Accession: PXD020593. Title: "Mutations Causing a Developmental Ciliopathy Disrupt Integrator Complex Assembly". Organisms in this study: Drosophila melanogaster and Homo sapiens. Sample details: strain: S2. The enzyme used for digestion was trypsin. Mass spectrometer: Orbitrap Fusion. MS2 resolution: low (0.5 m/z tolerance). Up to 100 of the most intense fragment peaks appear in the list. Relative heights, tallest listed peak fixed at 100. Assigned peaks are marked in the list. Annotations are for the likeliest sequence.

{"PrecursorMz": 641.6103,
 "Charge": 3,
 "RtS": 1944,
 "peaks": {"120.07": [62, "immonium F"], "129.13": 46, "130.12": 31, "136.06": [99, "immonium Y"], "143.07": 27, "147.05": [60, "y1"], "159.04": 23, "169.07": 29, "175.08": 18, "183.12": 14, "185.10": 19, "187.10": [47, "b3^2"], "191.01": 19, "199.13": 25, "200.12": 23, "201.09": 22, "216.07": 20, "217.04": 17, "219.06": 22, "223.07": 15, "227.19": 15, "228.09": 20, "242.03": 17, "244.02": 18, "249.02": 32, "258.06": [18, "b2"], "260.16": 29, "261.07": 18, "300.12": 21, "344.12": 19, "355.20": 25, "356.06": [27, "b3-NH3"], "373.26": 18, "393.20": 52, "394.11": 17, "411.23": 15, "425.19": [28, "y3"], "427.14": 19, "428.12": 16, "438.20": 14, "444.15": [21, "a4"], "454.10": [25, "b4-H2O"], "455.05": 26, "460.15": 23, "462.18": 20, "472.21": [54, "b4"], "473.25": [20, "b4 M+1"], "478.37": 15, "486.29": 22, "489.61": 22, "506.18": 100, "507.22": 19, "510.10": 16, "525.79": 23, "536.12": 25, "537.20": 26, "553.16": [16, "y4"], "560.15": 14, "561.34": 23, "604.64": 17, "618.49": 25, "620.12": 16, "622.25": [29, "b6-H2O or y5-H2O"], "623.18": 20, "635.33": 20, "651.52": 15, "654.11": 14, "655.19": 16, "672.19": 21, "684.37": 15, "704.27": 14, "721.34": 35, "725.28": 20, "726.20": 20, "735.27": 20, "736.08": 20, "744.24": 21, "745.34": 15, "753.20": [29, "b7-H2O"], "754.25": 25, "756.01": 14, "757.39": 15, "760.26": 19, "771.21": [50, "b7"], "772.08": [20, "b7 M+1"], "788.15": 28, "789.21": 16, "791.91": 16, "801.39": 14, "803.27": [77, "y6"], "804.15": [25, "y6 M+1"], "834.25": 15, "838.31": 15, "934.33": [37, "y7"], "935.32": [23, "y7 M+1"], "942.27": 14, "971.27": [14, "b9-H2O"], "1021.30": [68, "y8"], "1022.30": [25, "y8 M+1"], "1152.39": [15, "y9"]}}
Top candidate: QEDVPAMMSMYSQFMK
Confidence: 99%
Monoisotopic mass: 1921.8082 Da; Mass error: +0.4 ppm; Explained intensity: 35%; Bond coverage: 10 of 15; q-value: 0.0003; Measured neutral mass: 1921.809 Da